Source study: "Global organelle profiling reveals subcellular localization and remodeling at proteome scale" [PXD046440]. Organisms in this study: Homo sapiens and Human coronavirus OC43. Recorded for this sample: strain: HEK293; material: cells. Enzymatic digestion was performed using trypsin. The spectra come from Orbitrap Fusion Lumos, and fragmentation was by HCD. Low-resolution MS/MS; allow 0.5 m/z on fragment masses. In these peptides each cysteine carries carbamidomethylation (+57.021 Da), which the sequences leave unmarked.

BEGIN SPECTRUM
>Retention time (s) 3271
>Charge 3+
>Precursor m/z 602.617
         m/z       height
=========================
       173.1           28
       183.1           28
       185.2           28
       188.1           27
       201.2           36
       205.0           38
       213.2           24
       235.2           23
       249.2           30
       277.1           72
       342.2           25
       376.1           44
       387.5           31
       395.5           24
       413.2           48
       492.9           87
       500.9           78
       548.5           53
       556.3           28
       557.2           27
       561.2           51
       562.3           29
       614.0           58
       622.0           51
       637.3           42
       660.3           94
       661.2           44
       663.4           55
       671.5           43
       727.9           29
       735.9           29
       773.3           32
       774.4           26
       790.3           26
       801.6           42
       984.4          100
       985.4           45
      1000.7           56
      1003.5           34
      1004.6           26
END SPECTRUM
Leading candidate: GM(ox)FEVLEPLHAMMER - 99%
Chemical formula: C78H124N20O23S3
Explained intensity: 29%
From protein: Serine/threonine-protein kinase mTOR (MTOR, P42345)
Position in protein: 2046-2060
Species: Homo sapiens
Interpreted peaks: 984.4 = y8, 492.9 = y8++, 614.0 = y10++, 663.4 = y11++, 985.4 = y8 isotope, 637.3 = y5, 801.6 = y13++, 205.0 = b2, 727.9 = y12++